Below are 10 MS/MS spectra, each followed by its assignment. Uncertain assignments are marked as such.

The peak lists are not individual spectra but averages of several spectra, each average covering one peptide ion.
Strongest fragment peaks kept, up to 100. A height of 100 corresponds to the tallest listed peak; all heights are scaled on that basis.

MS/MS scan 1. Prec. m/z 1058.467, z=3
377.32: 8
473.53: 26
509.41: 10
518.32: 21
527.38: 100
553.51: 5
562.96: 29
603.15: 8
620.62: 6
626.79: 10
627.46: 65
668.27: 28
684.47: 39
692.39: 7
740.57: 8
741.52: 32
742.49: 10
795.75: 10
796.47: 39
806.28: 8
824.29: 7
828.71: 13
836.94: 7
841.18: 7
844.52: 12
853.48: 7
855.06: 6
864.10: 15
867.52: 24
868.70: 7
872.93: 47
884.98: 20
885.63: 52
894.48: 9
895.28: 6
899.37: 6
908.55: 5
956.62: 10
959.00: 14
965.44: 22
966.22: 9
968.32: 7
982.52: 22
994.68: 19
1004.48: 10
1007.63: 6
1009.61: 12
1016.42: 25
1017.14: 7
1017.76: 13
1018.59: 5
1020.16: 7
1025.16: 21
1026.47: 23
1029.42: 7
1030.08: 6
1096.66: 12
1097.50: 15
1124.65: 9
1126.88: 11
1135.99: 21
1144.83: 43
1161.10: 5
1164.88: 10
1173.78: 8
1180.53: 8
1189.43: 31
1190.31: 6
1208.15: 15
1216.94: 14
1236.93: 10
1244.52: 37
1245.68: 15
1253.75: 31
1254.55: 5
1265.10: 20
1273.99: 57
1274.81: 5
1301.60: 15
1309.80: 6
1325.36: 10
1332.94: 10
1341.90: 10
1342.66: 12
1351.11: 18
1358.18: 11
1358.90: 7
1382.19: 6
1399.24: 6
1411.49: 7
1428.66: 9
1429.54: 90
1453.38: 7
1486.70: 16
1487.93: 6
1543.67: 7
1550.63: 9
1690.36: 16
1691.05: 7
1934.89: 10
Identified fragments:
473.53  y_2+
627.46  y_4+
684.47  y_5+
741.52  y_6+
885.63  y_8+
956.62  y_9+
527.38  y_10++
1124.65  y_11+
562.96  y_11++
620.62  y_12++
844.52  y_16++
872.93  y_17++
908.55  y_18++
1096.66  y_22++
1161.10  y_23++
1189.43  y_24++
1253.75  y_26++
1399.24  y_28++
377.32  b_1+
668.27  b_3+
796.47  b_5+
853.48  b_6+
982.52  b_7+
1097.50  b_8+
1244.52  b_9+
1301.60  b_10+
1429.54  b_12+
1486.70  b_13+
1543.67  b_14+
1934.89  b_17+
1144.83  b_21++
1173.78  b_22++
1216.94  b_23++
1273.99  b_25++
1351.11  b_27++
867.52  y_8-H2O+
864.10  y_17-H2O++
1030.08  y_21-H2O++
1180.53  y_24-H2O++
836.94  b_15-H2O++
894.48  b_16-H2O++
959.00  b_17-H2O++
1016.42  b_18-H2O++
1135.99  b_21-H2O++
1208.15  b_23-H2O++
1265.10  b_25-H2O++
965.44  b_7-NH3+ or y_20++
868.70  y_8-H2O+ 13C
Possible sequences:
* (+229.16)-M(+15.99)YQGAGEDM(+15.99)GGAGGM(+15.99)DEDAPAGSGGPGPK(+229.16)	confident
Monoisotopic mass: 3172.3789 Da | Stretches of unproven order: Y2-Q3, G4-A5, M15-E17, P26-G27, P28-K29

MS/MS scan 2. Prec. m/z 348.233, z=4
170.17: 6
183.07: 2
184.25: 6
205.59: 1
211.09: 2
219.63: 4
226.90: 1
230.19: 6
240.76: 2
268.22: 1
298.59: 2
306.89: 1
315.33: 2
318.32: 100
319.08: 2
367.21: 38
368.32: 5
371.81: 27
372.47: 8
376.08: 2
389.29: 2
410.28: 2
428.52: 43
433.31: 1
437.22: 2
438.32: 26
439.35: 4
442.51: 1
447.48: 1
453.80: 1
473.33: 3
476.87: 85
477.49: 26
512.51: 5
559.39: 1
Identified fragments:
473.33  y_2+
371.81  y_4++
428.52  y_5++
476.87  y_6++
318.32  y_6+++
512.51  y_7++
367.21  b_1+
184.25  b_1++
438.32  b_2+
219.63  b_2++
368.32  b_1+ 13C
439.35  b_2+ 13C
Possible sequences:
* (+229.16)-HAPLLRPK(+229.16)	confident
Monoisotopic mass: 1388.9022 Da | Stretches of unproven order: L5-R6, P7-K8

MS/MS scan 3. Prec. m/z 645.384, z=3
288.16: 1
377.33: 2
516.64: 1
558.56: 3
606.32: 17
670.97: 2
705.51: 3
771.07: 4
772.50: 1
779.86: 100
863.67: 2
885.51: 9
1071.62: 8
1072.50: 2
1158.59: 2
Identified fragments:
705.51  y_4+
772.50  b_5+
885.51  b_6+
1071.62  b_7+
1158.59  b_8+
779.86  b_12++
558.56  y_3-H2O+
606.32  b_9-H2O++
771.07  b_12-H2O++
1072.50  b_7+ 13C
Possible sequences:
* (+229.16)-IITTNLWSAELSK(+229.16)	fairly confident
Monoisotopic mass: 1933.1290 Da | Stretches of unproven order: I1-N5, E10-S12

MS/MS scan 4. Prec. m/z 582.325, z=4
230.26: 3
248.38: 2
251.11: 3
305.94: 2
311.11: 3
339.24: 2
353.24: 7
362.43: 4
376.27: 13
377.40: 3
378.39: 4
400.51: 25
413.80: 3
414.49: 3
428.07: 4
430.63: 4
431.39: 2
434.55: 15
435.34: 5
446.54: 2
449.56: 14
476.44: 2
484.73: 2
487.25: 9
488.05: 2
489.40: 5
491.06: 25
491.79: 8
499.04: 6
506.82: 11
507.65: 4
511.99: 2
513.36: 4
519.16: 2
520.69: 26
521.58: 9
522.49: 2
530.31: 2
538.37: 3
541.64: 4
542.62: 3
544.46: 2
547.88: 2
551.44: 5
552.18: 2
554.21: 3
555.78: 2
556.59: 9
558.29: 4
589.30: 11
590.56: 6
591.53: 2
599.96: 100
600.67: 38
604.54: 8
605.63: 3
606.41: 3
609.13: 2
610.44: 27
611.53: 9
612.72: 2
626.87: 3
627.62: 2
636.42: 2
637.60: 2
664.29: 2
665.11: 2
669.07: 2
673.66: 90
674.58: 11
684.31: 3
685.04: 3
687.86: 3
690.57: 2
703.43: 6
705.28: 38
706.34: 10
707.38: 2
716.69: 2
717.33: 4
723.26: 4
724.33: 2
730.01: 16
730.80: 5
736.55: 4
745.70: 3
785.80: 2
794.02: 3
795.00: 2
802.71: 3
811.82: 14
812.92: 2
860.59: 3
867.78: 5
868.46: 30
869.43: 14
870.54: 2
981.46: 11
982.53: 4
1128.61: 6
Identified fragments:
376.27  y_1+
513.36  y_2+
610.44  y_3+
860.59  y_5+
599.96  y_8++
400.51  y_8+++
673.66  y_9++
449.56  y_9+++
730.01  y_10++
811.82  y_11++
487.25  b_3+
558.29  b_4+
705.28  b_5+
868.46  b_6+
981.46  b_7+
1128.61  b_8+
604.54  b_9-H2O++
377.40  y_1+ 13C
611.53  y_3+ 13C
706.34  b_5+ 13C
869.43  b_6+ 13C
982.53  b_7+ 13C
Possible sequences:
* (+229.16)-AEGAM(+15.99)YLFPQIHLPHK(+229.16)	confident
Monoisotopic mass: 2325.2709 Da | Stretches of unproven order: A1-G3, P9-I11, H12-L13

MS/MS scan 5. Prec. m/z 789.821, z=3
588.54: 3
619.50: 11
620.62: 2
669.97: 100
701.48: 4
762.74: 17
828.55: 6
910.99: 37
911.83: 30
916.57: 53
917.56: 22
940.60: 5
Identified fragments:
916.57  y_7+
669.97  b_7++
910.99  b_12++
828.55  y_6-NH3+
917.56  y_7+ 13C
Possible sequences:
* (+229.16)-K(+229.16)IPLYQHIANLAGNK(+229.16)	tentative

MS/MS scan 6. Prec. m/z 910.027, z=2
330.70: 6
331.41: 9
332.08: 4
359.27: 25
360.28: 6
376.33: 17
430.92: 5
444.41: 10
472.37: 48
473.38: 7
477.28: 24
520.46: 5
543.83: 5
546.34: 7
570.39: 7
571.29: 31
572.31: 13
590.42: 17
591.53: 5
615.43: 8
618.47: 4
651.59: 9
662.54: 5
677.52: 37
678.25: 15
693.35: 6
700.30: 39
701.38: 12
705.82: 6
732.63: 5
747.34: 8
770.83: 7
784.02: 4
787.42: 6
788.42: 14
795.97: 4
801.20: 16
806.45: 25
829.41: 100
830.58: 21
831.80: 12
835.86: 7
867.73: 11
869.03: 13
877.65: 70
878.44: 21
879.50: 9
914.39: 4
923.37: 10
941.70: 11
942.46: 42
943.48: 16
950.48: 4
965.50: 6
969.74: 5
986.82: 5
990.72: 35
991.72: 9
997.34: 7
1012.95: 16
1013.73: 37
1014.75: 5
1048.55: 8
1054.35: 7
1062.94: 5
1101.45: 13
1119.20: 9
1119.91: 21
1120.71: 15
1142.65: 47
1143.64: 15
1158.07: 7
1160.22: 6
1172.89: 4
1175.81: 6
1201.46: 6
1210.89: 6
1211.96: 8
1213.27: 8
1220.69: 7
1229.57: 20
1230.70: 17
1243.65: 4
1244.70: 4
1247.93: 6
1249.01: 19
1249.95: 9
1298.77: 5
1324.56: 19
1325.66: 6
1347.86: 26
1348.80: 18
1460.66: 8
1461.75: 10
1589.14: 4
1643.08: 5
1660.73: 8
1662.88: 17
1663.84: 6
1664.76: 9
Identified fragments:
376.33  y_1+
477.28  y_2+
590.42  y_3+
677.52  y_4+
806.45  y_5+
877.65  y_6+
990.72  y_7+
1119.91  y_8+
1347.86  y_10+
1460.66  y_11+
359.27  b_1+
472.37  b_2+
571.29  b_3+
700.30  b_4+
829.41  b_5+
942.46  b_6+
1013.73  b_7+
1142.65  b_8+
1229.57  b_9+
331.41  a_1+
444.41  a_2+
360.28  b_1+ 13C
473.38  b_2+ 13C
572.31  b_3+ 13C
591.53  y_3+ 13C
701.38  b_4+ 13C
830.58  b_5+ 13C
943.48  b_6+ 13C
991.72  y_7+ 13C
1014.75  b_7+ 13C
1120.71  y_8+ 13C
1143.64  b_8+ 13C
1230.70  b_9+ 13C
1348.80  y_10+ 13C
Possible sequences:
* (+229.16)-ELVEEIAESLTK(+229.16)	confident
Monoisotopic mass: 1818.0392 Da | Stretches of unproven order: none

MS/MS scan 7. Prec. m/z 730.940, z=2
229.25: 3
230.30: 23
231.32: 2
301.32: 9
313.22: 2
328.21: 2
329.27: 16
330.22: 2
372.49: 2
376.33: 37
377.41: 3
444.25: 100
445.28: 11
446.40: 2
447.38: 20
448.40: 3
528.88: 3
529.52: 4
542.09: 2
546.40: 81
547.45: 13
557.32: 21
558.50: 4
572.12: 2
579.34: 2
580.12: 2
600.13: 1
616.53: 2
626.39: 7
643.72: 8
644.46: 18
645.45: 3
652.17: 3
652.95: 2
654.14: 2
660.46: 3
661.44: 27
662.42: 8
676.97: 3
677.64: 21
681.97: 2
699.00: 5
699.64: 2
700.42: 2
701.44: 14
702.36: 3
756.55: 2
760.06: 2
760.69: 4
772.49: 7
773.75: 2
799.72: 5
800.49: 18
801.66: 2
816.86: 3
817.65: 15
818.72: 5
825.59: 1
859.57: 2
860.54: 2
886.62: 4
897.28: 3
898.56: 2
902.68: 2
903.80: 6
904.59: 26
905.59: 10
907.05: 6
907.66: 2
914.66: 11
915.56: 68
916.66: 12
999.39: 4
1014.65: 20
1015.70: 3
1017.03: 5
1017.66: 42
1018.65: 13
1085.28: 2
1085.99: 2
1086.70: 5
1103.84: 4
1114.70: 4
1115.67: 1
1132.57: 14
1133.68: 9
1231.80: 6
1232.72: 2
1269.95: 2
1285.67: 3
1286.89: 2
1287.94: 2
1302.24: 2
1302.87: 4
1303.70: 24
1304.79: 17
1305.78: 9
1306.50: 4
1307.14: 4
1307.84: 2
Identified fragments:
376.33  y_1+
447.38  y_2+
546.40  y_3+
661.44  y_4+
817.65  y_6+
904.59  y_7+
1017.66  y_8+
1132.57  y_9+
329.27  b_1+
444.25  b_2+
557.32  b_3+
644.46  b_4+
701.44  b_5+
800.49  b_6+
915.56  b_7+
1014.65  b_8+
886.62  y_7-H2O+
1114.70  y_9-H2O+
626.39  b_4-H2O+
301.32  a_1+
772.49  a_6+
377.41  y_1+ 13C
445.28  b_2+ 13C
448.40  y_2+ 13C
547.45  y_3+ 13C
558.50  b_3+ 13C
645.45  b_4+ 13C
662.42  y_4+ 13C
702.36  b_5+ 13C
801.66  b_6+ 13C
818.72  y_6+ 13C
905.59  y_7+ 13C
916.66  b_7+ 13C
1015.70  b_8+ 13C
1018.65  y_8+ 13C
1133.68  y_9+ 13C
Possible sequences:
* (+229.16)-VDISGVDVAK(+229.16)	confident
Monoisotopic mass: 1459.8652 Da | Stretches of unproven order: none

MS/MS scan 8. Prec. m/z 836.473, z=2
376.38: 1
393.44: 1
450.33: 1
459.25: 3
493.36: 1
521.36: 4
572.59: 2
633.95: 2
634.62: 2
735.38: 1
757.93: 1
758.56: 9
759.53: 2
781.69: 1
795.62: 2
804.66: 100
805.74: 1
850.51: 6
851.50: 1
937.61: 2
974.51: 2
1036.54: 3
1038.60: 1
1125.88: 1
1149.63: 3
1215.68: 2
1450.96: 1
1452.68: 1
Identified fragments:
521.36  b_3+
634.62  b_4+
850.51  b_6+
1036.54  b_8+
1149.63  b_9+
804.66  y_5-H2O+
805.74  y_5-H2O+ 13C
851.50  b_6+ 13C
Possible sequences:
* (+229.16)-YGAITDSVIM(+15.99)K(+229.16)	confident
Monoisotopic mass: 1670.9319 Da | Stretches of unproven order: Y1-A3, T5-D6, S7-V8, M10-K11

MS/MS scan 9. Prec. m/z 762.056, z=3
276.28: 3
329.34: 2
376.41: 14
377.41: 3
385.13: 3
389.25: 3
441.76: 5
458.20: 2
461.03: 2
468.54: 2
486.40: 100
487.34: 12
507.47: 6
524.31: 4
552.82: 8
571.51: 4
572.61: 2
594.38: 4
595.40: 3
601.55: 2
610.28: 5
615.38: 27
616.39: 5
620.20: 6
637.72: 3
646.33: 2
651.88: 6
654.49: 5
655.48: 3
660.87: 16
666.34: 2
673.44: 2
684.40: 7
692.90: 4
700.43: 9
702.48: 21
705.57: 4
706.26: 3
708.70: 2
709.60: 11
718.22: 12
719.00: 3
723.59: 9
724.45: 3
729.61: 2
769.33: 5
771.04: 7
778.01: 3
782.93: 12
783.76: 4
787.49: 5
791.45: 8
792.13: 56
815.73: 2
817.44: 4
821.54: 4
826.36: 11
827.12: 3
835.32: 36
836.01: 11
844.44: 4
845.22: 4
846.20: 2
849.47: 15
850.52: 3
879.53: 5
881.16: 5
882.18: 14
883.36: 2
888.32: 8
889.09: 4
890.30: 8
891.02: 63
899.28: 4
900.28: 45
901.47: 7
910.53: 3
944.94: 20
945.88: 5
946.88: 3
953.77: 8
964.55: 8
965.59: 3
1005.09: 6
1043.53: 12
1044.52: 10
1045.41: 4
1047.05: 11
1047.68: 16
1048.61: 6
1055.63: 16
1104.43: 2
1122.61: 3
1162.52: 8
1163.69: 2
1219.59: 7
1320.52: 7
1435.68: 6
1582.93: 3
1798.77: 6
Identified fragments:
276.28  y_2+
389.25  y_3+
486.40  y_4+
615.38  y_5+
702.48  y_6+
849.47  y_7+
964.55  y_8+
1122.61  y_10+
692.90  y_12++
329.34  b_1+
458.20  b_2+
571.51  b_3+
700.43  b_4+
787.49  b_5+
1047.68  b_7+
1162.52  b_8+
660.87  b_10++
1435.68  b_11+
718.22  b_11++
1582.93  b_12+
792.13  b_12++
835.32  b_13++
1798.77  b_14+
900.28  b_14++
1005.09  b_16++
1055.63  b_17++
552.82  y_10-H2O++
709.60  b_11-H2O++
782.93  b_12-H2O++
826.36  b_13-H2O++
891.02  b_14-H2O++
487.34  y_4+ 13C
572.61  b_3+ 13C
616.39  y_5+ 13C
850.52  y_7+ 13C
965.59  y_8+ 13C
1048.61  b_7+ 13C
1163.69  b_8+ 13C
Possible sequences:
* (+229.16)-VEIESLFDGTDFSEPLTR	confident
Monoisotopic mass: 2283.1473 Da | Stretches of unproven order: G9-T10

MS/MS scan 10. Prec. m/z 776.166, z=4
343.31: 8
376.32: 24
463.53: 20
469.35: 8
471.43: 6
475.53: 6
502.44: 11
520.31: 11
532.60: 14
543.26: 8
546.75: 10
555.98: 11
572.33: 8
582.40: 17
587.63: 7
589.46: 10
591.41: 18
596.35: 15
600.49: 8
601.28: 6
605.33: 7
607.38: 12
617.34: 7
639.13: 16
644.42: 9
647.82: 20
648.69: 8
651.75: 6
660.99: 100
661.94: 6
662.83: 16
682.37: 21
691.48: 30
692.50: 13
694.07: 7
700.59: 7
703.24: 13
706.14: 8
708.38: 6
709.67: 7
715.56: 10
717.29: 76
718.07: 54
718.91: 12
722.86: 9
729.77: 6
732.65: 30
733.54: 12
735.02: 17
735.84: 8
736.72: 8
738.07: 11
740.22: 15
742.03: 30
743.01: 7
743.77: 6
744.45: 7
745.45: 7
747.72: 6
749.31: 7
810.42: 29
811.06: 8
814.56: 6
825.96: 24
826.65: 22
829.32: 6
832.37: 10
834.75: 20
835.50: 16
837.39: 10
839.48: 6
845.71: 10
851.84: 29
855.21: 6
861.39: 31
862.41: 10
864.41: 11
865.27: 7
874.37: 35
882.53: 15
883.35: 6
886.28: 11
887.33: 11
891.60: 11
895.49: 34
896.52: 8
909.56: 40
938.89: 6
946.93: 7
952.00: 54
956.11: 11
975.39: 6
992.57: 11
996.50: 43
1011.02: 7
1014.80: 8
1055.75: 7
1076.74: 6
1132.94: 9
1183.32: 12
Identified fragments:
376.32  y_1+
520.31  y_3+
607.38  y_4+
837.39  y_6+
555.98  y_8++
591.41  y_9++
691.48  y_11++
742.03  y_12++
891.60  y_15++
956.11  y_16++
1055.75  y_18++
343.31  b_1+
543.26  b_3+
600.49  b_4+
864.41  b_6+
992.57  b_7+
660.99  b_10++
810.42  b_13++
861.39  b_14++
996.50  b_17++
1076.74  b_18++
582.40  b_4-H2O+
745.45  b_5-H2O+
895.49  b_15-H2O++
952.00  b_16-H2O++
865.27  b_6+ 13C
Possible sequences:
* (+229.16)-LSIGYTQAQELVSTSLAC(+57.02)LTESGSK(+229.16)	confident
Monoisotopic mass: 3100.6368 Da | Stretches of unproven order: S2-I3, Y5-T6, A8-Q9, L11-S13, S15-L16, T20-E21, G23-S24

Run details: In terms of species, the sample is from Zea mays. Peptides were fragmented with CID. Fragments were measured at unit resolution, so match them within 0.5 m/z.